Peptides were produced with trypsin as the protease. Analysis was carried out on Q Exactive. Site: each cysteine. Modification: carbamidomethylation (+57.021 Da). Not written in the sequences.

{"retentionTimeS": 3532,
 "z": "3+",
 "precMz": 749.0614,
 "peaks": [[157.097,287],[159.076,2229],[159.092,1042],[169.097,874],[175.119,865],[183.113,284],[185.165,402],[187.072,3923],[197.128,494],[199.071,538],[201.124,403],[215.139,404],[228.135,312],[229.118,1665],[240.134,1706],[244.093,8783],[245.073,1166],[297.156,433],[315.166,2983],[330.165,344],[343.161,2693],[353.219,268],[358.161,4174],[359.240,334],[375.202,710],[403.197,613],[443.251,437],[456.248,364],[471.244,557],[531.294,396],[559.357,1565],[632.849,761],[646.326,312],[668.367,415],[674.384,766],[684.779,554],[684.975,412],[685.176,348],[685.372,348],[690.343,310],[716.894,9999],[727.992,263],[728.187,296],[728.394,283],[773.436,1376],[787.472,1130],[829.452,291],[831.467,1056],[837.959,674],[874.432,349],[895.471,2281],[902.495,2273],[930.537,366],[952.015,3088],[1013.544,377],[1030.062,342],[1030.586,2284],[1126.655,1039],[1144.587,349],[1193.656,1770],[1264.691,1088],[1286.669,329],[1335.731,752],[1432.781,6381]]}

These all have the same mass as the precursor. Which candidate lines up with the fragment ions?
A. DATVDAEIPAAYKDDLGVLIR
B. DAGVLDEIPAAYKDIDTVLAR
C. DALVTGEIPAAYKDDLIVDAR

Chosen: B (DAGVLDEIPAAYKDIDTVLAR). How many b and y ions does each candidate match? 3 for A, 23 for B and 3 for C.

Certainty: 99%
Fragment ions: 716.894 y13++, 244.093 b3+, 1432.781 y13+, 358.161 internal LDE, 187.072 b2+, 952.015 y17++, 315.166 a4+, 343.161 b4+, 1030.586 y9+, 895.471 y16++, 902.495 y8+, 159.076 a2+, 1193.656 y10+, 240.134 internal PAA, 229.118 internal LD, 559.357 y5+, 773.436 y14++, 787.472 y7+, 1264.691 y11+, 169.097 internal PA, 175.119 y1+, 674.384 y6+, 632.849 y11++, 1335.731 y12+, 837.959 y15++, 403.197 internal PAAY, 471.244 internal LDEI, 668.367 y12++, 201.124 internal TV, 531.294 internal PAAYK, 456.248 b5+, 330.165 internal IDT, 1030.062 y19++, 359.240 y3+, 228.135 internal AGV, 829.452 y15-NH3++, 157.097 internal GV, 183.113 internal TV-H2O, 353.219 internal IPAA